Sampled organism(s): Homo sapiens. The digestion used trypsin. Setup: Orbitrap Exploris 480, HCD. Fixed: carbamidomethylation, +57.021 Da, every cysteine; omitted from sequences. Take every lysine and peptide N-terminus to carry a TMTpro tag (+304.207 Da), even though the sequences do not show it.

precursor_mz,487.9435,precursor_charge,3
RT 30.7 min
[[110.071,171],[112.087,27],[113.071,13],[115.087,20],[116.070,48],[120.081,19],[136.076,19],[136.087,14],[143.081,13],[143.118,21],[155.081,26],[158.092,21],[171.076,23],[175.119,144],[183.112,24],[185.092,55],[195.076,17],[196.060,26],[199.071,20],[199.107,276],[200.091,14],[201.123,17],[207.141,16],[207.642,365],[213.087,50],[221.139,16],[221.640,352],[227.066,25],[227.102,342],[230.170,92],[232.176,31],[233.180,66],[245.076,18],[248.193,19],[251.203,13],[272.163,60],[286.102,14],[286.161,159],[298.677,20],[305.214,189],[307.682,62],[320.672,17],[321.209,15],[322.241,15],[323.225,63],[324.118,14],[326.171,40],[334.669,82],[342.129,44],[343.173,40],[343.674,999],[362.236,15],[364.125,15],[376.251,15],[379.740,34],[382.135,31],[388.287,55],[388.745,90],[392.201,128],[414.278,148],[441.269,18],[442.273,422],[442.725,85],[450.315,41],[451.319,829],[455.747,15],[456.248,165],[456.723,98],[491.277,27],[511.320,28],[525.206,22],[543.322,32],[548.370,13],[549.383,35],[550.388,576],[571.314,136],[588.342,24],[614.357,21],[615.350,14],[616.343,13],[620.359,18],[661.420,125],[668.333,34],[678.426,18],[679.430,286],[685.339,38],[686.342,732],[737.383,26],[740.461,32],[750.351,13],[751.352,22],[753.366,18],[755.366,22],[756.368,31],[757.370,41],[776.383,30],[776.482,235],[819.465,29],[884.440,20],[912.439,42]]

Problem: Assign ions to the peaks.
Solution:
immonium H	110.071
DP-CO internal	185.092
PE-CO internal	199.107
DP internal	213.087
b1++	221.640
ED-H2O internal	227.066
PE internal	227.102
ED internal	245.076
b2++	286.161
cleaved tag	305.214
EDP-H2O internal	324.118
PEV internal	326.171
b3-H2O++	334.669
EDP internal	342.129
b3++	343.674
y4-H2O++	379.740
y4++	388.745
b4++	392.201
a1	414.278
b1	442.273
y1	451.319
b5++	456.723
a2	543.322
y2	550.388
b2	571.314
y3-H2O	661.420
b3-H2O	668.333
y3	679.430
b3	686.342
y4	776.482
a5	884.440
b5	912.439

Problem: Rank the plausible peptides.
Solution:
1. HEDPEVK, secure

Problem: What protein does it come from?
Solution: Immunoglobulin gamma-1 heavy chain (P0DOX5), residues 270 to 276 (shared; other genes: 1).

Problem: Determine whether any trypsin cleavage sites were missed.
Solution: No missed sites.